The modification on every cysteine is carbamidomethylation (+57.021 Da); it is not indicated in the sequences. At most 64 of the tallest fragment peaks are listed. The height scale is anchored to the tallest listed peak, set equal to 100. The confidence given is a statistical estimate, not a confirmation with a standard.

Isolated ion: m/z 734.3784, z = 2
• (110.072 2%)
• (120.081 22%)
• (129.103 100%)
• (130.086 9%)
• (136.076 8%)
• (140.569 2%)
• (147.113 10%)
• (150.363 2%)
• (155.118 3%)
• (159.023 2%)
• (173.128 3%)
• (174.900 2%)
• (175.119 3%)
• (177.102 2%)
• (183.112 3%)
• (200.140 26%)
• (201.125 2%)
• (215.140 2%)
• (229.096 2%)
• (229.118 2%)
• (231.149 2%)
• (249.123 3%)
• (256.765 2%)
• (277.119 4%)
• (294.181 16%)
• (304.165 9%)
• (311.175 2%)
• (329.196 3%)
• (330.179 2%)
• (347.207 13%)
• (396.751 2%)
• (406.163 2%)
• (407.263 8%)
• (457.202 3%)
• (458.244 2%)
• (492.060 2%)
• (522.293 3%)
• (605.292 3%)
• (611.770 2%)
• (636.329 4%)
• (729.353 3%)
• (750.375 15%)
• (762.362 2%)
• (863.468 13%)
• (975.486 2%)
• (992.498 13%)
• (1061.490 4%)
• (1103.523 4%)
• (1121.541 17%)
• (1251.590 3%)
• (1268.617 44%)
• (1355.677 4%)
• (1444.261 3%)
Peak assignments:
y1-H2O+	129.103
y10+	1268.617
b2+	200.140
Imm-F	120.081
y9+	1121.541
y2+	294.181
y6+	750.375
b3+	347.207
y7+	863.468
y8+	992.498
y1+	147.113
y1-NH3+	130.086
y3+	407.263
FE internal	277.119
b9+	1061.490
y9-H2O+	1103.523
y5+	636.329
LNND internal	457.202
FE-CO internal	249.123
y4+	522.293
b2-NH3+	183.112
b3-H2O+	329.196
b5+	605.292
y10-NH3+	1251.590
DL internal	229.118
b4-H2O+	458.244
y8-NH3+	975.486
DL-CO internal	201.125
FEE internal	406.163
b3-NH3+	330.179
First choice: AKFEELNNDLFK
Match probability: 0.99
Could also be: -
Formula: C67H102N16O21
Mass error: +1.2 ppm
Intensity explained: 84%
Bonds covered: 10 of 11
Precursor neutral mass: 1466.742 Da

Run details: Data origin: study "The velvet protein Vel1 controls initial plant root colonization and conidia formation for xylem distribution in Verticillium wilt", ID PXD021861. The biological source of the sample is Verticillium dahliae JR2. Sample conditions: strain: JR2; material: mycelium; medium: potato dextrose medium; time: 72 h growth; extract: GFP-Trap affinity pull-down. Proteins were cut into peptides with trypsin. The mass spectrometer was Q Exactive HF. Note that fragments of known charge are reported as if singly charged.